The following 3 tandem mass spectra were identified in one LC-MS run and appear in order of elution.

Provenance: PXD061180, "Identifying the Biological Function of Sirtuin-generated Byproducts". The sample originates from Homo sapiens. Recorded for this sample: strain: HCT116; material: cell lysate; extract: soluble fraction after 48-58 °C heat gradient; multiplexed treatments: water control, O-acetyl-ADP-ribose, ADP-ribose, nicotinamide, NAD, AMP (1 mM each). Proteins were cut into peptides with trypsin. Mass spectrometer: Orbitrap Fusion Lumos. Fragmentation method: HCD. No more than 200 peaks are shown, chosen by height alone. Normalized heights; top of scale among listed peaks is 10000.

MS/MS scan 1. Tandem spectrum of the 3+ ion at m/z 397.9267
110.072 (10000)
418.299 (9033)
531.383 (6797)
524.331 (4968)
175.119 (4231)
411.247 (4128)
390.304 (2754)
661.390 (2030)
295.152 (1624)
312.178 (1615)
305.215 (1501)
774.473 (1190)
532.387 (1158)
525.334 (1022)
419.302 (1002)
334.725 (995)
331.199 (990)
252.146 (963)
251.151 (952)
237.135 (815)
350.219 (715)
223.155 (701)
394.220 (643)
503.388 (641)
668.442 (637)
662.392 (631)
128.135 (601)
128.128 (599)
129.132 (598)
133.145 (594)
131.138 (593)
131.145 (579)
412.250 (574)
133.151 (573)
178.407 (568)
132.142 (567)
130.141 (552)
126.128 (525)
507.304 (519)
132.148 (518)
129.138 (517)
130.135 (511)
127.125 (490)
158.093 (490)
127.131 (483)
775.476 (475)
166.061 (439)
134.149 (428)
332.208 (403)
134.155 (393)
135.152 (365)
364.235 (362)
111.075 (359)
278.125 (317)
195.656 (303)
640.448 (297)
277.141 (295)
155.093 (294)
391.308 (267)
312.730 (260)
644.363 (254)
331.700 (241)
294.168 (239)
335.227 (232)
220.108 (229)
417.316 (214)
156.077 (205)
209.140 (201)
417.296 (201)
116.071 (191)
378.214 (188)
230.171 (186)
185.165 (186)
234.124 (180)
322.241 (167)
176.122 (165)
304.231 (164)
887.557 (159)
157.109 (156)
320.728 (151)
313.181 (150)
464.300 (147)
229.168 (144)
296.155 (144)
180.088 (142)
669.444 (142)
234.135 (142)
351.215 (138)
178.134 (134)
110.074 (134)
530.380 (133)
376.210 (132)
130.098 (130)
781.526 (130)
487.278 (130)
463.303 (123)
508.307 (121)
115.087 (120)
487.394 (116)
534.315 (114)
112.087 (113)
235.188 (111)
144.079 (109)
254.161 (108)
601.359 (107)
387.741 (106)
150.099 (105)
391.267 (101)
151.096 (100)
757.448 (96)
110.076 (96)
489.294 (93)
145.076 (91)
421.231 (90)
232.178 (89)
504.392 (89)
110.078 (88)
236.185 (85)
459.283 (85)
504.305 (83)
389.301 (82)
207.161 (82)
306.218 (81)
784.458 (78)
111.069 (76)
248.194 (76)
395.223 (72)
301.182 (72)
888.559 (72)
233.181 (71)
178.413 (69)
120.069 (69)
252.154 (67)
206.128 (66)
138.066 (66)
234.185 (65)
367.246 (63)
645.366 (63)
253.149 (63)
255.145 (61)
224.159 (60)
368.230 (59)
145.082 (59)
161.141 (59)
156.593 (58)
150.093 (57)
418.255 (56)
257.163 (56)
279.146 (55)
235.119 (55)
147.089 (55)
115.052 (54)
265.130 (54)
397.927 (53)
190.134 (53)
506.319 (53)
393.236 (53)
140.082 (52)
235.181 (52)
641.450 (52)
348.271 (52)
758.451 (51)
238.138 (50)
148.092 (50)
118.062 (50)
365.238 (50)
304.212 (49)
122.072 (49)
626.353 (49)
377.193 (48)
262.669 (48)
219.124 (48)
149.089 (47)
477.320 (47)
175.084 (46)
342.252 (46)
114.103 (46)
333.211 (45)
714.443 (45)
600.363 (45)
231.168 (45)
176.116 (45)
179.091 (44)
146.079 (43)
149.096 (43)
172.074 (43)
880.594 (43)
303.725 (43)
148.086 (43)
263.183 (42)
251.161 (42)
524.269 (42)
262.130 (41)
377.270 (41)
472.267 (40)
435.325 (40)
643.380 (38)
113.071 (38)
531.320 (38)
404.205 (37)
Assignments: 110.072 is imm H, 112.087 is imm R-NH3, 126.128 is reporter ion, 127.125 is reporter ion, 127.131 is reporter ion, 128.128 is reporter ion, 128.135 is reporter ion, 129.132 is reporter ion, 129.138 is reporter ion, 130.135 is reporter ion, 130.141 is reporter ion, 131.138 is reporter ion, 131.145 is reporter ion, 132.142 is reporter ion, 132.148 is reporter ion, 133.145 is reporter ion, 133.151 is reporter ion, 134.149 is reporter ion, 134.155 is reporter ion, 135.152 is reporter ion, 156.593 is y2++, 157.109 is y1-H2O, 158.093 is y1-NH3, 175.119 is y1, 176.122 is y1 iso1, 206.128 is y3++, 209.140 is int(VH-CO), 223.155 is int(IH-CO), 224.159 is int(IH-CO) iso1, 237.135 is int(VH), 238.138 is int(VH) iso1, 251.151 is int(IH), 252.154 is int(IH) iso1, 262.669 is y4++, 294.168 is y2-H2O, 295.152 is y2-NH3, 296.155 is y2-NH3 iso1, 305.215 is cleaved tag, 306.218 is cleaved tag iso1, 312.178 is y2, 313.181 is y2 iso1, 331.199 is y5++, 331.700 is y5++ iso1, 334.725 is b3++, 335.227 is b3++ iso1, 350.219 is int(HLV), 364.235 is int(IHL), 365.238 is int(IHL) iso1, 387.741 is y6++, 390.304 is a1, 391.267 is b4++, 391.308 is a1 iso1, 393.236 is y3-H2O, 394.220 is y3-NH3, 395.223 is y3-NH3 iso1, 397.927 is precursor+++, 411.247 is y3, 412.250 is y3 iso1, 418.299 is b1, 419.302 is b1 iso1, 463.303 is int(IHLV), 487.278 is int(HLVH), 503.388 is a2, 504.392 is a2 iso1, 506.319 is y4-H2O, 507.304 is y4-NH3, 508.307 is y4-NH3 iso1, 524.331 is y4, 525.334 is y4 iso1, 531.383 is b2, 532.387 is b2 iso1, 640.448 is a3, 641.450 is a3 iso1, 644.363 is y5-NH3, 645.366 is y5-NH3 iso1, 661.390 is y5, 662.392 is y5 iso1, 668.442 is b3, 669.444 is b3 iso1, 757.448 is y6-NH3, 758.451 is y6-NH3 iso1, 774.473 is y6, 775.476 is y6 iso1, 781.526 is b4, 880.594 is b5
ID: [TMTpro]-IIHLVHR (0.99)
Explained intensity: 85%
Backbone bonds with an ion: 6 of 6
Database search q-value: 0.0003
Order not shown by the fragments: none

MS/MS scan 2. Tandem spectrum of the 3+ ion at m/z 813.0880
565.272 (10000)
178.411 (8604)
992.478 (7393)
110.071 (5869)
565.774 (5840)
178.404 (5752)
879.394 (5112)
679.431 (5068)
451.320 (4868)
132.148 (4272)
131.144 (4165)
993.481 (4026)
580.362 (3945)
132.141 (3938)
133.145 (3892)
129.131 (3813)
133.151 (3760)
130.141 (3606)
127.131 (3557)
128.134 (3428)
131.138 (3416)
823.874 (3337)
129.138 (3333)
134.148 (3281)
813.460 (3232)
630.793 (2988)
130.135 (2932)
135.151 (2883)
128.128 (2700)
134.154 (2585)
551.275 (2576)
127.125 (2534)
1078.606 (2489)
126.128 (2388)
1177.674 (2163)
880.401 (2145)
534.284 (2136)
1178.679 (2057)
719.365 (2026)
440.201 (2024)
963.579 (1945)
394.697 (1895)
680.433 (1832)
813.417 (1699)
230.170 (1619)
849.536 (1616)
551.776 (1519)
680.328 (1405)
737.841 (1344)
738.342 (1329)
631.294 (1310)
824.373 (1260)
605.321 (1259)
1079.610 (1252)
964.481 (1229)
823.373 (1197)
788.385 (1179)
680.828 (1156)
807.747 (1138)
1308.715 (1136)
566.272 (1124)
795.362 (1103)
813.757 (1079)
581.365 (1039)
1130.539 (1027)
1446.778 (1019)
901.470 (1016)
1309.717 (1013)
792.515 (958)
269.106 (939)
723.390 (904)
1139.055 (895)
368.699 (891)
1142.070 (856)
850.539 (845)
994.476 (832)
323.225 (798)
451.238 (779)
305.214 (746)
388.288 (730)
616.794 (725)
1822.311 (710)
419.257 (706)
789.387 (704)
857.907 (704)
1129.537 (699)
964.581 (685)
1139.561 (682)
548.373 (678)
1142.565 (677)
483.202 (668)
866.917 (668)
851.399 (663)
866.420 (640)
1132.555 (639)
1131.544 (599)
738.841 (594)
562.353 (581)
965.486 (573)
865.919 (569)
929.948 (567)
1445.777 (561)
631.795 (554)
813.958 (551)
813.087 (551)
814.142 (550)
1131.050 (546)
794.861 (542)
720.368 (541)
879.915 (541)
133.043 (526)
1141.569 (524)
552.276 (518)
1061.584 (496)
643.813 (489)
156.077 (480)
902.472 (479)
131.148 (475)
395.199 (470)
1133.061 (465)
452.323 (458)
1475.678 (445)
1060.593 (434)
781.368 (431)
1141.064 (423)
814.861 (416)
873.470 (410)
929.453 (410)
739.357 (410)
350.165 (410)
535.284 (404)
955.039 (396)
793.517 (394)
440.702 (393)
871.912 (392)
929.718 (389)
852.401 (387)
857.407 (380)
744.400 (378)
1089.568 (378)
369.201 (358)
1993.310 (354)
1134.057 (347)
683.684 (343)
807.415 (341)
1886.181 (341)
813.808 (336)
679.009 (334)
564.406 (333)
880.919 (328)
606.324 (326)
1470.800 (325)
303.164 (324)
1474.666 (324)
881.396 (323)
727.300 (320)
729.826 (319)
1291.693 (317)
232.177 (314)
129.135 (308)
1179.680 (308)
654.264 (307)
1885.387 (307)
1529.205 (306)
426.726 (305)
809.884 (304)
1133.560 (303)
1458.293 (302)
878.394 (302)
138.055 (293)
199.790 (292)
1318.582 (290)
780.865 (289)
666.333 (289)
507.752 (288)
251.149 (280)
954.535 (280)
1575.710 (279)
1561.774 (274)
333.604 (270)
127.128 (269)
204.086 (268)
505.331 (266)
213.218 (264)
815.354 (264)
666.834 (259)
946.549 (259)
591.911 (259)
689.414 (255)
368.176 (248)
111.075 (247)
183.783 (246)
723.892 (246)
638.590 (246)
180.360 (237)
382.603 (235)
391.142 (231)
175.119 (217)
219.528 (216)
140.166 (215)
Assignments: 110.071 is imm H, 111.075 is imm H iso1, 126.128 is reporter ion, 127.125 is reporter ion, 127.128 is reporter ion, 127.131 is reporter ion, 128.128 is reporter ion, 128.134 is reporter ion, 129.131 is reporter ion, 129.135 is reporter ion, 129.138 is reporter ion, 130.135 is reporter ion, 130.141 is reporter ion, 131.138 is reporter ion, 131.144 is reporter ion, 131.148 is reporter ion, 132.141 is reporter ion, 132.148 is reporter ion, 133.043 is imm C(cam), 133.145 is reporter ion, 133.151 is reporter ion, 134.148 is reporter ion, 134.154 is reporter ion, 135.151 is reporter ion, 251.149 is int(IH), 269.106 is int(HM), 305.214 is cleaved tag, 368.176 is int(HMV), 419.257 is b1, 451.320 is y1, 452.323 is y1 iso1, 483.202 is int(HMVD), 534.284 is b2, 535.284 is b2 iso1, 562.353 is y2-H2O, 565.272 is b7++, 565.774 is b7++ iso1, 566.272 is b7++ iso2, 580.362 is y2, 581.365 is y2 iso1, 605.321 is b3, 606.324 is b3 iso1, 630.793 is b8++, 631.294 is b8++ iso1, 631.795 is b8++ iso2, 679.431 is y3, 680.328 is b9++, 680.433 is y3 iso1, 680.828 is b9++ iso1, 719.365 is b4, 720.368 is b4 iso1, 723.390 is y10++, 723.892 is y10++ iso1, 737.841 is b10++, 738.342 is b10++ iso1, 738.841 is b10++ iso2, 792.515 is y4, 793.517 is y4 iso1, 794.861 is b11++, 807.415 is precursor-NH3+++, 813.087 is precursor+++, 814.861 is b12-NH3++, 823.373 is b12++, 849.536 is y5, 850.539 is y5 iso1, 851.399 is a5, 852.401 is a5 iso1, 879.394 is b5, 879.915 is b13++, 880.401 is b5 iso1, 929.453 is b14++, 929.948 is b14++ iso1, 946.549 is y6-NH3, 963.579 is y6, 964.481 is a6, 964.581 is y6 iso1, 965.486 is a6 iso1, 992.478 is b6, 993.481 is b6 iso1, 994.476 is b6 iso2, 1060.593 is y7-H2O, 1061.584 is y7-NH3, 1078.606 is y7, 1079.610 is y7 iso1, 1129.537 is b7, 1177.674 is y8, 1178.679 is y8 iso1, 1179.680 is y8 iso2, 1291.693 is y9-NH3, 1308.715 is y9, 1309.717 is y9 iso1, 1445.777 is y10, 1474.666 is b10, 1475.678 is b10 iso1
ID: [TMTpro]-NDANC[Carbamidomethyl]IHMVDNGIVEK[TMTpro] (0.99)
Explained intensity: 69%
Backbone bonds with an ion: 15 of 15
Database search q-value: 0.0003
Order not shown by the fragments: none

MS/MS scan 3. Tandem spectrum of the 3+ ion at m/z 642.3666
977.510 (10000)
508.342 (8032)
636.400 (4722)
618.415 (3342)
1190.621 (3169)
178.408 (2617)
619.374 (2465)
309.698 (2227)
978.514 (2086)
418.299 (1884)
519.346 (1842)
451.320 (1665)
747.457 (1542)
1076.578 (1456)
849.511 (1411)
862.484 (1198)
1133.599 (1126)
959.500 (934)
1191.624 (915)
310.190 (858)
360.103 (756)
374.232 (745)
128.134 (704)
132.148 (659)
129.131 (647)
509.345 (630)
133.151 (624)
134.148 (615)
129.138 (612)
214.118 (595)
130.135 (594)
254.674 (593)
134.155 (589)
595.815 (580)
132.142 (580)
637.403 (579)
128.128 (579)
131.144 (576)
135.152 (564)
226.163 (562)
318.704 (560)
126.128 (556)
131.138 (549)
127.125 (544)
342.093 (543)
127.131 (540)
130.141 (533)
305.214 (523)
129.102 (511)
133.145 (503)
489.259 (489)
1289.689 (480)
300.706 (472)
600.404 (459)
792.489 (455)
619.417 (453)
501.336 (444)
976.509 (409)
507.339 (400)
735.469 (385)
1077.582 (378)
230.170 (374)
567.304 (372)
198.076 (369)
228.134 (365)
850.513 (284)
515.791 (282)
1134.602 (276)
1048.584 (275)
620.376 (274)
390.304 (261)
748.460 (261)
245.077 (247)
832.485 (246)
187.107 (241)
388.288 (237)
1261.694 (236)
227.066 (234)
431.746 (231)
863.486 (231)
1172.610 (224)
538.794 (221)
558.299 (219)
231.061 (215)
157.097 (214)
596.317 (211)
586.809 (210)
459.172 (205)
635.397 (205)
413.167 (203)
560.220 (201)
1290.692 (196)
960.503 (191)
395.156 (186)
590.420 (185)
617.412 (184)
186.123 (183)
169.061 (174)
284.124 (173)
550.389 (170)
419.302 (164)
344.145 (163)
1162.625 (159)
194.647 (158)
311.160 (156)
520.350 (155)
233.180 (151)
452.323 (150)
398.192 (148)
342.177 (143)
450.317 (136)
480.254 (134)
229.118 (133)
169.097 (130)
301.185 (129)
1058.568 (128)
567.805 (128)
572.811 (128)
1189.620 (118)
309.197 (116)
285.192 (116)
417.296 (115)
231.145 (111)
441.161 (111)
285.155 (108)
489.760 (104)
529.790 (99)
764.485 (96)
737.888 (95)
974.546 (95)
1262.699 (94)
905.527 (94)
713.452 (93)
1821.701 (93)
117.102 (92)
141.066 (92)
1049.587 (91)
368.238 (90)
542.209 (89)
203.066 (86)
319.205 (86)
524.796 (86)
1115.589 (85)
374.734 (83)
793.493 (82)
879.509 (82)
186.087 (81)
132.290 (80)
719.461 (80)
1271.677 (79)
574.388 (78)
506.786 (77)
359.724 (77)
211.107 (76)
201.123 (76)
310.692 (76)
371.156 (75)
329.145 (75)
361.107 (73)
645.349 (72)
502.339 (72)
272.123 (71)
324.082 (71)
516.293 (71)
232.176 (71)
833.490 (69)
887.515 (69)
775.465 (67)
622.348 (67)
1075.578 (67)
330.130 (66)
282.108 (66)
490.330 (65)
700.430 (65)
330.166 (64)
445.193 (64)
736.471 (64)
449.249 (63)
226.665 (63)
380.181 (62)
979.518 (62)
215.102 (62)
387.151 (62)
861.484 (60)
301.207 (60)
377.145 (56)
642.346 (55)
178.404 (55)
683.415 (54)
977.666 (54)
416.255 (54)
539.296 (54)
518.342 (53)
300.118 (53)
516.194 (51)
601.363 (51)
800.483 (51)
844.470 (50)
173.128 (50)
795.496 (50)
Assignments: 126.128 is reporter ion, 127.125 is reporter ion, 127.131 is reporter ion, 128.128 is reporter ion, 128.134 is reporter ion, 129.102 is int(VG-CO), 129.131 is reporter ion, 129.138 is reporter ion, 130.135 is reporter ion, 130.141 is reporter ion, 131.138 is reporter ion, 131.144 is reporter ion, 132.142 is reporter ion, 132.148 is reporter ion, 133.145 is reporter ion, 133.151 is reporter ion, 134.148 is reporter ion, 134.155 is reporter ion, 135.152 is reporter ion, 157.097 is int(VG), 173.128 is int(TV-CO), 186.087 is int(QG), 187.107 is int(DV-CO), 201.123 is int(TV), 203.066 is int(DD-CO), 211.107 is int(VE-H2O), 214.118 is int(VGG), 215.102 is int(DV), 226.163 is y1++, 226.665 is y1++ iso1, 227.066 is int(ED-H2O), 228.134 is int(VQ), 229.118 is int(VE), 231.061 is int(DD), 245.077 is int(ED), 254.674 is y2++, 272.123 is int(DVG), 285.155 is int(GVQ), 305.214 is cleaved tag, 310.190 is y3-NH3++, 310.692 is y3-NH3++ iso1, 318.704 is y3++, 319.205 is y3++ iso1, 329.145 is int(DVGG), 330.130 is int(DDV), 330.166 is int(TVE), 342.093 is int(EDD-H2O), 342.177 is int(GGVQ), 344.145 is int(VED), 359.724 is y4-NH3++, 360.103 is int(EDD), 361.107 is int(EDD) iso1, 368.238 is y4++, 387.151 is int(DDVG), 390.304 is a1, 418.299 is b1, 419.302 is b1 iso1, 445.193 is int(TVED), 451.320 is y1, 452.323 is y1 iso1, 459.172 is int(VEDD), 490.330 is y2-H2O, 501.336 is b2-H2O, 502.339 is b2-H2O iso1, 508.342 is y2, 509.345 is y2 iso1, 519.346 is b2, 520.350 is b2 iso1, 590.420 is a3, 600.404 is b3-H2O, 618.415 is b3, 619.374 is y3-NH3, 619.417 is b3 iso1, 620.376 is y3-NH3 iso1, 636.400 is y3, 637.403 is y3 iso1, 719.461 is a4, 735.469 is y4, 736.471 is y4 iso1, 747.457 is b4, 748.460 is b4 iso1, 775.465 is y5-NH3, 792.489 is y5, 793.493 is y5 iso1, 832.485 is y6-NH3, 833.490 is y6-NH3 iso1, 844.470 is b5-H2O, 849.511 is y6, 850.513 is y6 iso1, 862.484 is b5, 863.486 is b5 iso1, 959.500 is b6-H2O, 960.503 is b6-H2O iso1, 977.510 is b6, 978.514 is b6 iso1, 979.518 is b6 iso2, 1048.584 is a7, 1049.587 is a7 iso1, 1058.568 is b7-H2O, 1076.578 is b7, 1077.582 is b7 iso1, 1115.589 is b8-H2O, 1133.599 is b8, 1134.602 is b8 iso1, 1162.625 is a9, 1172.610 is b9-H2O, 1190.621 is b9, 1191.624 is b9 iso1, 1261.694 is a10, 1262.699 is a10 iso1, 1271.677 is b10-H2O, 1289.689 is b10, 1290.692 is b10 iso1
ID: [TMTpro]-ITVEDDVGGVQGK[TMTpro] (0.99)
Explained intensity: 81%
Backbone bonds with an ion: 12 of 12
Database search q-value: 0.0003
Order not shown by the fragments: none